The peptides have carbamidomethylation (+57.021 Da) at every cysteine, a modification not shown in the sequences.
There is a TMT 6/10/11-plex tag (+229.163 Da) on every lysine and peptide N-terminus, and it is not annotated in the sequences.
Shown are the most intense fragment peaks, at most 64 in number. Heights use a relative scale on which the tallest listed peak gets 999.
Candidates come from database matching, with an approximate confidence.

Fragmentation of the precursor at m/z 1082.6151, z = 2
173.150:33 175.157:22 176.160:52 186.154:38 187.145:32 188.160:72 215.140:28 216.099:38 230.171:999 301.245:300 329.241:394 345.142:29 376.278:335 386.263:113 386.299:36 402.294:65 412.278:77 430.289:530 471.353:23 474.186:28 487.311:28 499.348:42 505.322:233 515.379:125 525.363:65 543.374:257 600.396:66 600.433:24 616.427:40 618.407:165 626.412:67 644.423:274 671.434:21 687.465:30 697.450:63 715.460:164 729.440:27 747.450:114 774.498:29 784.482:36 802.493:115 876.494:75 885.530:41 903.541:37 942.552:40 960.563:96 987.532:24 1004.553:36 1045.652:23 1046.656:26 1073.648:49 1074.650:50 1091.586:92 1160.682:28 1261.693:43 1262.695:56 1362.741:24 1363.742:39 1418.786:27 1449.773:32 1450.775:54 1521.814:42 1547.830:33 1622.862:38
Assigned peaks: y1 = 376.278, y2 = 505.322, y3 = 618.407, y4 = 747.450, y5 = 876.494, y6 = 1004.553, y7 = 1091.586, y9 = 1261.693, y10 = 1362.741, y11 = 1449.773, b1 = 329.241, b2 = 430.289, b3 = 543.374, b4 = 644.423, b5 = 715.460, b6 = 802.493, b7 = 903.541, b8 = 960.563, b9 = 1073.648, b10 = 1160.682, y2-H2O = 487.311, y3-H2O = 600.396, y4-H2O = 729.440, y6-NH3 = 987.532, b2-H2O = 412.278, b3-H2O = 525.363, b4-H2O = 626.412, b5-H2O = 697.450, b6-H2O = 784.482, b7-H2O = 885.530, b8-H2O = 942.552, a1 = 301.245, a2 = 402.294, a3 = 515.379, a4 = 616.427, a5 = 687.465, a6 = 774.498, a9 = 1045.652, int. TI-CO = 187.145, int. TI = 215.140, int. SQ = 216.099, int. SQE = 345.142, int. SQEE = 474.186, intact tag = 230.171, a9 isotope = 1046.656, b9 isotope = 1074.650, y9 isotope = 1262.695, y10 isotope = 1363.742, y11 isotope = 1450.775
Possible sequences:
1) VTITASTGLSQEEIEK, probability 99%
Formula: C88[13C]8H164N20[15N]2O33
Calculated mass: 2163.2040 Da
Matched intensity: 90%
Cleavages seen: 15 of 15
Protein: Chaperone protein DnaK (dnaK, B8FUN4)
Species: Desulfitobacterium hafniense

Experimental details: The sample analysed here came from Desulfitobacterium hafniense DCB-2. The peptides come from proteins digested with trypsin. How were the spectra acquired? On Orbitrap Fusion Lumos, using HCD.